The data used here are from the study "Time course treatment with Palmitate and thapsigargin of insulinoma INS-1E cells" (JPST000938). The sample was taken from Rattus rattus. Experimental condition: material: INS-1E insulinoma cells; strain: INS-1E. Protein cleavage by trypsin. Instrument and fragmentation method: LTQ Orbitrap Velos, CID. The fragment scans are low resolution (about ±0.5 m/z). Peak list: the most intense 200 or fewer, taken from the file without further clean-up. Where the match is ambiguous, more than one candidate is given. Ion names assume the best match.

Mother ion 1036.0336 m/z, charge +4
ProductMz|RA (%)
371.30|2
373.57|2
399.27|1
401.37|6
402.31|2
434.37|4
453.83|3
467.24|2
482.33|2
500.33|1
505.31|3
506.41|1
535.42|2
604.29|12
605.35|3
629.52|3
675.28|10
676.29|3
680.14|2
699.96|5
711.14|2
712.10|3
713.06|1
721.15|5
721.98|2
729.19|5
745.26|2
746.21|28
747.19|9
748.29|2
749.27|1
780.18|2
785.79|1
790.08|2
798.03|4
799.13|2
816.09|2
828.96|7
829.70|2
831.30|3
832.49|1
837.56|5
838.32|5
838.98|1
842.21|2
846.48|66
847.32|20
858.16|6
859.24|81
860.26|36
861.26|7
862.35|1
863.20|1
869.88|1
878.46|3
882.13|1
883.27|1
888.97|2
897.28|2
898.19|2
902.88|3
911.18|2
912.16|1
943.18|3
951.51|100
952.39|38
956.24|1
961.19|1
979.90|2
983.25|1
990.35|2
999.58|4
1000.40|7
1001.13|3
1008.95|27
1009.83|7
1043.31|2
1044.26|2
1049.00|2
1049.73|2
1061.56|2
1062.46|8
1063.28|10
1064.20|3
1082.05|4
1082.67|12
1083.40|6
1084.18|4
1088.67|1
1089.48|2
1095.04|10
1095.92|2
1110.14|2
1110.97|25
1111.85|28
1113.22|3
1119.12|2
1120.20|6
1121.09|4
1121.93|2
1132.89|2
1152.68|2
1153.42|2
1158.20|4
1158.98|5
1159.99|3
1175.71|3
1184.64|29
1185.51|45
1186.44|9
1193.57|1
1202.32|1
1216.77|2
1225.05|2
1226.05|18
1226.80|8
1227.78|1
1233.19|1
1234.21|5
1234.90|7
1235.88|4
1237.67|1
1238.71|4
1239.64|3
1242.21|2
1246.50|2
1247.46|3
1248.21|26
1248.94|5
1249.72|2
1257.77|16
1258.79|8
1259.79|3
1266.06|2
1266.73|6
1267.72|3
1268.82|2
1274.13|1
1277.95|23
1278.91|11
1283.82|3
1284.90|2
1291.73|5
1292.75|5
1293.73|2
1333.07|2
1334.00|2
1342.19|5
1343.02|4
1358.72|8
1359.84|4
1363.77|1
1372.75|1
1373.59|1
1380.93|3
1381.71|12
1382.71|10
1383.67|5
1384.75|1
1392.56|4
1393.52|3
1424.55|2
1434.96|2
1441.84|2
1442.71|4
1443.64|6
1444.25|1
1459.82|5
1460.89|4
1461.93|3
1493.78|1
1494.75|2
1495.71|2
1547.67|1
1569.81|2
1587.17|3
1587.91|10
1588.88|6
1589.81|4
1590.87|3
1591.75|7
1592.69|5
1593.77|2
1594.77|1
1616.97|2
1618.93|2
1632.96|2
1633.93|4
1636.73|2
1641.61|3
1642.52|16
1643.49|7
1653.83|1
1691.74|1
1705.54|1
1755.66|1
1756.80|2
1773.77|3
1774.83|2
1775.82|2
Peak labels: 846.48 [y14^2+] | 951.51 [y16^2+] | 1008.95 [y17^2+] | 1082.67 [y18^2+] | 1110.97 [y19^2+] | 1184.64 [y20^2+] | 1234.21 [y21^2+] | 1277.95 [y22^2+] | 1095.04 [y29^3+] | 505.31 [b2] | 604.29 [b3] | 675.28 [b4] | 746.21 [b5] | 859.24 [b6] | 1257.77 [b10] | 1358.72 [b11] | 1459.82 [b12] | 1587.91 [b13] | 1773.77 [b15] | 1063.28 [b18^2+] | 1226.05 [b21^2+] | 1381.71 [y11-17] | 1569.81 [b13-18] | 506.41 [b2 M+1] | 605.35 [b3 M+1] | 676.29 [b4 M+1] | 747.19 [b5 M+1] | 860.26 [b6 M+1] | 1258.79 [b10 M+1] | 1359.84 [b11 M+1] | 1382.71 [y11-17 M+1] | 1460.89 [b12 M+1] | 1588.88 [b13 M+1] | 1774.83 [b15 M+1]
Match: [+304.2054]-EAVAALPSDVTTQSVM[+15.9949]GFDPLPPVDTIYSYVRPER (confident, 99%)
Chemical formula: C178[13C]7H290N45[15N]O59S; Observed mass: 4140.105 Da; Residues the ladder does not order: E1-A2, P7-V10, P20-L21, P22-R35